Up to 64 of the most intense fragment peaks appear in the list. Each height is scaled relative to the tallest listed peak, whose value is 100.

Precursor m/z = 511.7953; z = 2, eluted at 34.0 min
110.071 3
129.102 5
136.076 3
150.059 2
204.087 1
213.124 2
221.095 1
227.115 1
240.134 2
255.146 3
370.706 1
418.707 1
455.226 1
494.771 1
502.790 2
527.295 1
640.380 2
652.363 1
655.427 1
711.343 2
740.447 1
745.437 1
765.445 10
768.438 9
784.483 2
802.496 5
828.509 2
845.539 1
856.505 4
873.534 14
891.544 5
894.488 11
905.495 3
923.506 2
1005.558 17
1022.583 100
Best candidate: KEIRKFAM (prob. 0.99)
Molecular formula: C46H79N13O11S | Mass error: +1.7 ppm | Explained intensity: 70% | Cleavages seen: 6 of 7 | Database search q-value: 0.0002 | Precursor neutral mass: 1021.576 Da
Ion assignments: y1 (150.06), y2 (221.10), y5 (652.36), y6 (765.45), y7 (894.49), b5 (655.43), b6 (802.50), b7 (873.53), b2-18 (240.13), b6-18 (784.48), b7-17 (856.51), a7 (845.54), precursor-18(2+) (502.79), precursor (1022.58)

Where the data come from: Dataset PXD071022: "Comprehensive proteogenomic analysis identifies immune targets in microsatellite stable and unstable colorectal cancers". Species: Homo sapiens. Sample details: material: primary tumor tissue (large intestine); clinical group: colorectal adenocarcinoma; extract: HLA class I peptides (W6/32 immunoprecipitation). No protease step here; the peptides were measured undigested. The mass spectrometer used for acquisition was Orbitrap Ascend.